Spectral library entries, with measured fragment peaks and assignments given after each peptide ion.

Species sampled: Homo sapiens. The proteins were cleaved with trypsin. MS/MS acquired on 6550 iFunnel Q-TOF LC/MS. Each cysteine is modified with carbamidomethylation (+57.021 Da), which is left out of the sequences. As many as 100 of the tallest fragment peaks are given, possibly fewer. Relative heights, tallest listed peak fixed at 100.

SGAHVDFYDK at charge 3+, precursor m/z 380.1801
	101.069 , 7
	103.094 , 12
	105.054 , 10
	110.071 , 15 imm(H)
	120.078 , 13 imm(F)
	121.084 , 7
	129.067 , 14
	129.100 , 10 y1-H2O
	132.120 , 18
	136.074 , 16 imm(Y)
	143.080 , 8
	145.062 , 35 b2
	146.061 , 17
	147.113 , 100 y1
	159.090 , 8
	170.089 , 14
	171.110 , 19
	172.070 , 13
	173.090 , 42
	174.097 , 24
	191.086 , 16
	198.086 , 13 b3-H2O
	201.084 , 42
	226.613 , 18 b5++
	240.099 , 15
	242.149 , 9
	246.181 , 46
	249.094 , 13
	249.115 , 8
	254.149 , 13
	255.646 , 14
	262.142 , 16 y2
	266.125 , 11 internal GAH
	268.121 , 13
	272.146 , 19
	273.121 , 11
	282.147 , 11
	308.666 , 18
	313.124 , 15
	314.188 , 17
	322.125 , 17
	325.016 , 7
	343.664 , 11
	345.125 , 17
	345.242 , 31
	346.124 , 9
	349.184 , 10
	349.691 , 26
	353.155 , 10 b4
	356.195 , 15
	358.757 , 7
	362.200 , 26
	362.681 , 13
	367.808 , 16
	368.190 , 8
	368.923 , 22
	370.729 , 20
	371.686 , 9
	371.726 , 17
	374.174 , 32 prec-H2O+++
	374.247 , 13
	374.819 , 19
	375.222 , 8
	388.272 , 14
	393.690 , 9 y6++
	395.189 , 8
	396.198 , 19
	425.199 , 26 y3
	425.240 , 12
	459.295 , 10
	462.206 , 14
	462.717 , 17
	469.237 , 8
	471.747 , 8
	473.737 , 20
	482.283 , 9
	487.299 , 10
	495.226 , 16
	495.251 , 10
	497.733 , 27 y8++
	498.241 , 22
	499.724 , 11
	500.235 , 8
	515.281 , 9
	516.316 , 10
	517.312 , 21
	525.944 , 14
	526.245 , 73 y9++
	549.302 , 26
	560.319 , 57
	587.377 , 10
	614.271 , 10
	646.867 , 7
	651.331 , 8
	654.318 , 9
	662.349 , 8
	689.358 , 11
	714.314 , 20 b7
	772.332 , 10
	793.283 , 7
ID confidence: 0.90